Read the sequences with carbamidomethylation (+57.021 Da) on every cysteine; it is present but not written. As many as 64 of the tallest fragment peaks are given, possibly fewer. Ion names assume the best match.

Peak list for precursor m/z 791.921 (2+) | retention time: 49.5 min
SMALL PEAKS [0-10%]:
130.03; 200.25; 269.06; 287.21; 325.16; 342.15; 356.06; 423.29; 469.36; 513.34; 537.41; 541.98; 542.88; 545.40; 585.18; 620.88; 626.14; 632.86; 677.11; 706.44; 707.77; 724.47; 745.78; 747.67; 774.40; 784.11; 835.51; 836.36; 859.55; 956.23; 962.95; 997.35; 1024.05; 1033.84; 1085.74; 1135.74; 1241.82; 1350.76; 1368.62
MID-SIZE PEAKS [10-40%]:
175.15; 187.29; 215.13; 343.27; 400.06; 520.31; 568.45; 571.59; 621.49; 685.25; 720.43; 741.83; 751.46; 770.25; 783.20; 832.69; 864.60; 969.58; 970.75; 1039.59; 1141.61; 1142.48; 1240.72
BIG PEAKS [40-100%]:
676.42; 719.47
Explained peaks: {"175.15": "y1 +R", "423.29": "y3 +TF", "719.47": "y6 +PQA", "832.69": "y7 +L", "969.58": "y8 +H", "542.88": "y9++ +D", "1141.61": "y10 +G", "571.59": "y10++", "1240.72": "y11 +V", "620.88": "y11++", "1368.62": "y12 +Q", "685.25": "y12++", "215.13": "b2 +TI", "343.27": "b3 +Q", "751.46": "b7", "864.60": "b8 +L", "545.40": "b10++ +PQ", "1350.76": "y12-H2O", "325.16": "b3-H2O", "187.29": "a2", "783.20": "prec-H2O++", "720.43": "y6 isotope", "970.75": "y8 isotope", "1142.48": "y10 isotope", "1241.82": "y11 isotope"}
Top hit: TIQVGDHLPQATFR (0.99)
PTMs: none
Calculated monoisotopic mass: 1581.8263 Da
Explained intensity: 58%
Cleavages seen: 10 of 13
Precursor neutral mass: 1581.827 Da
Residues the ladder does not order: T1-I2, P9-Q10, T12-F13

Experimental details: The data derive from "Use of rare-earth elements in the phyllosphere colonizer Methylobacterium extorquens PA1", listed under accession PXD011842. Sample species: Methylorubrum extorquens PA1. Protein digestion was performed with trypsin. The instrument was Orbitrap Fusion, and the fragmentation method was HCD. The fragment scans are low resolution (about ±0.5 m/z).